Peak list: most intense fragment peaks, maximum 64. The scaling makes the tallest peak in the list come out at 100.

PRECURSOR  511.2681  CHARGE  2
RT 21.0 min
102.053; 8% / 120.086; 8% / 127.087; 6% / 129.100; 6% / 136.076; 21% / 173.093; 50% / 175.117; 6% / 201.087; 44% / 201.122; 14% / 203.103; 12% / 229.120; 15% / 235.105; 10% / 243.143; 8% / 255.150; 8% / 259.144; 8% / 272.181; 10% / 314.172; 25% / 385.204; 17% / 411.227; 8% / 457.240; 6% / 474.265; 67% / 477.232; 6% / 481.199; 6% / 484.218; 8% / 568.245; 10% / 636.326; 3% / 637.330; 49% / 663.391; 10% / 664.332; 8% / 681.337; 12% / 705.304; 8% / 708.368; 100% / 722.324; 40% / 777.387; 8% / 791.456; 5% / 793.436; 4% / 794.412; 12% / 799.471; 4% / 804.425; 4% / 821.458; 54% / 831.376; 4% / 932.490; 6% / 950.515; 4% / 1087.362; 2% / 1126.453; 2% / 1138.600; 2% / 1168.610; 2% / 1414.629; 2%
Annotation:
- y1 +R, 175.117
- y4 +PTT, 474.265
- y5 +Y, 637.330
- y6 +A, 708.368
- y7 +L, 821.458
- y7²⁺, 411.227
- b2 +AE, 201.087
- b3 +L, 314.172
- b4 +A, 385.204
- y2-NH3, 259.144
- y4-NH3, 457.240
- y4-NH3²⁺, 229.120
- y7-NH3, 804.425
- y8-H2O, 932.490
- a2, 173.093
- internal-TT, 203.103
- internal-AY, 235.105
- internal-ELAY, 477.232
- imm. Y, 136.076
Proposed peptides:
1. AELAYPTTR: almost certain, 99%
Chemical formula: C45H72N12O15; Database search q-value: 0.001; Source protein: low-specificity L-threonine aldolase (LOC101515415, A0A3Q7YE28); Residues: 153-161; Precursor neutral mass: 1020.522 Da; Residues whose order the peaks leave open: A1-E2, P6-T8

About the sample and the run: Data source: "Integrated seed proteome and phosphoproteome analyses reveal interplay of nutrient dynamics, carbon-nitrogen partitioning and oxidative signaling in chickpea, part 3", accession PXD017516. Taxonomy: Cicer arietinum. Phenol extraction with methanolic ammonium acetate precipitation, TFE-based in-solution trypsin digestion, TiO2 phosphopeptide enrichment; LC-MS/MS on TripleTOF 6600. Peptides were produced with trypsin as the protease. Mass spectrometer used: TripleTOF 6600.